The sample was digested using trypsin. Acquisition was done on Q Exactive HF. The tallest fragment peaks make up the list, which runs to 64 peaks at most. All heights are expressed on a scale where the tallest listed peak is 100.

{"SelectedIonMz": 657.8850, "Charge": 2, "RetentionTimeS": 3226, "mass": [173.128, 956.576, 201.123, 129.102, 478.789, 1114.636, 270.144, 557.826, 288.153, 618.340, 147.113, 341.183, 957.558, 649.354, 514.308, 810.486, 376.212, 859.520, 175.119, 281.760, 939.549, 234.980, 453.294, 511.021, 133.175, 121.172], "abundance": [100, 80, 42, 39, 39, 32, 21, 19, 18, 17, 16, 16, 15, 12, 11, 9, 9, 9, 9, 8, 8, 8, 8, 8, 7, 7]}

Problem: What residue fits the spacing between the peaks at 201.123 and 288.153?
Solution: Spacing 87.030 -> serine (S), residue mass 87.032.

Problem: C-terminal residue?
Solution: Lysine, symbol K.

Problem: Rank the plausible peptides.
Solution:
1) SISAPLKLETQK - secure, 99%

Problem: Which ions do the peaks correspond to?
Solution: 173.128 is a2; 956.576 is y8; 201.123 is b2; 129.102 is y1-H2O; 478.789 is y8^2; 1114.636 is y10; 270.144 is b3-H2O; 557.826 is y10^2; 288.153 is b3; 618.340 is y5; 147.113 is y1; 341.183 is b4-H2O; 514.308 is y9^2; 376.212 is y3; 859.520 is y7; 939.549 is b9

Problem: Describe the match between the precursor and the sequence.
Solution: theoretical_mz=657.8850; error=0.0 ppm.